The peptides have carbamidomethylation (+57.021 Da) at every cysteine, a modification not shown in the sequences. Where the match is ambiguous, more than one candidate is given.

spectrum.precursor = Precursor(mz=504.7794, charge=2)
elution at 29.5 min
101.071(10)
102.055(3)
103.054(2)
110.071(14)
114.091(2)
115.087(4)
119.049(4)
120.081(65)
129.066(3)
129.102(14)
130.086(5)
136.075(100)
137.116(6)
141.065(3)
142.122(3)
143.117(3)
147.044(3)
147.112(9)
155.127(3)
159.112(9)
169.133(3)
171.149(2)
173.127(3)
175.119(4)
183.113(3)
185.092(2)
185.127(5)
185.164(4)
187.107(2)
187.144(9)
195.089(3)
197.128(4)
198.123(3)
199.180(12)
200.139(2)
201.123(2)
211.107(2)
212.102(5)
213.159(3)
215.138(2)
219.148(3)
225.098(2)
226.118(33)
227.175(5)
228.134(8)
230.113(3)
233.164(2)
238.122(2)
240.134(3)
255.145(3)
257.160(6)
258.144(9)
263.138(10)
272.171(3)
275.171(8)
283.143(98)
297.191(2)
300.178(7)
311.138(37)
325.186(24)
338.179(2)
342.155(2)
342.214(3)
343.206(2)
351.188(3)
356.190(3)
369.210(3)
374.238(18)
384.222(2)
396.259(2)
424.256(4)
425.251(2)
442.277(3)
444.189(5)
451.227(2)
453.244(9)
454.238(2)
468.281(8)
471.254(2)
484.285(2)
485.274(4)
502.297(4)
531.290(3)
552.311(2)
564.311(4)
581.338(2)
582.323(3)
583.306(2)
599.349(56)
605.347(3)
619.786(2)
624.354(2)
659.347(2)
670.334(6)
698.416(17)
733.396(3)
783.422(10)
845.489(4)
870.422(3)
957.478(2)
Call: YFVPQVQK (prob. 99%)
Modified residues: none
Molecular formula: C49H73N11O12
Matched intensity: 69%
Bonds covered: 7 of 7
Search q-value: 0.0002
Protein's organism: Homo sapiens
Order taken from the database: none
Assigned peaks: 101.071 [immonium Q] | 120.081 [immonium F] | 129.102 [y1-H2O] | 130.086 [y1-NH3] | 136.075 [immonium Y] | 147.112 [y1] | 169.133 [int. VP-CO] | 197.128 [int. VP] | 198.123 [int. PQ-CO] | 200.139 [int. QV-CO] | 226.118 [int. PQ] | 228.134 [int. QV] | 257.160 [y2-H2O] | 258.144 [y2-NH3] | 275.171 [y2] | 283.143 [a2] | 300.178 [y5++] | 311.138 [b2] | 325.186 [int. VPQ] | 356.190 [int. QVQ] | 374.238 [y3] | 424.256 [int. VPQV] | 453.244 [int. PQVQ] | 484.285 [y4-H2O] | 485.274 [y4-NH3] | 502.297 [y4] | 582.323 [y5-NH3] | 599.349 [y5] | 698.416 [y6] | 845.489 [y7]

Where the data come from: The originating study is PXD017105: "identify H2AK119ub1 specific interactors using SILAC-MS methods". Sample from Homo sapiens. The study seeks nuclear proteins that bind specifically to nucleosomes carrying H2A lysine 119 monoubiquitination. Immobilised unmodified H2A or H2AK119ub1 mononucleosomes were incubated with SILAC light or heavy 293T nuclear extracts, and the pull-downs were combined and analysed in forward and label-swapped reverse experiments, each in duplicate. Peptides were produced with trypsin as the protease. Tandem mass spectra were obtained on Q Exactive by means of HCD fragmentation.